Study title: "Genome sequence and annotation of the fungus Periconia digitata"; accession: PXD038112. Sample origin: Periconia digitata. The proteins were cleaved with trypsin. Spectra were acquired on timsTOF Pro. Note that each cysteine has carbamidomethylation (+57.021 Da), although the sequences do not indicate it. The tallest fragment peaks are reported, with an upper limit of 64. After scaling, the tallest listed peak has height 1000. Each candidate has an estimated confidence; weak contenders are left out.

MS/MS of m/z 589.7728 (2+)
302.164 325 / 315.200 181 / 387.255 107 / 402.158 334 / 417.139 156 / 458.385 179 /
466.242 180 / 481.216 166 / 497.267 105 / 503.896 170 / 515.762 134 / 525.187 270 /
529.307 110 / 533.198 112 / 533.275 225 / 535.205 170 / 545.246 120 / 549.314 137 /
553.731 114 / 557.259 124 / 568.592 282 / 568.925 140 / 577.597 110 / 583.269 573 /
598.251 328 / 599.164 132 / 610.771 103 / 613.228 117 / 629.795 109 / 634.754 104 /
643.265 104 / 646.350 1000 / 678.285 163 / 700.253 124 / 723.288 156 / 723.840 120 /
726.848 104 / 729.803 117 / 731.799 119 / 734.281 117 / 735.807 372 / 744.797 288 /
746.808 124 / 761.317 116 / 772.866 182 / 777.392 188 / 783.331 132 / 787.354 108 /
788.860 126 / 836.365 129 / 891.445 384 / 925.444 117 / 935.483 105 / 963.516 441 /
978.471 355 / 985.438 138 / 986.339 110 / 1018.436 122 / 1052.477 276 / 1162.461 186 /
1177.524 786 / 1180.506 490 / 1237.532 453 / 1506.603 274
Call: [Acetyl]-ASSNMPSFPAK (almost certain, 99%)
Molecular formula: C51H79N13O17S | Calculated mass: 1177.5438 Da | Error: -10.8 ppm | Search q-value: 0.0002 | Measured neutral mass: 1177.531 Da
Peak labels: 315.200: y3 | 402.158: b4 | 481.216: y9-NH3++ | 533.198: b5 | 613.228: b6-NH3 | 646.350: y6 | 700.253: b7-NH3 | 777.392: y7 | 891.445: y8 | 978.471: y9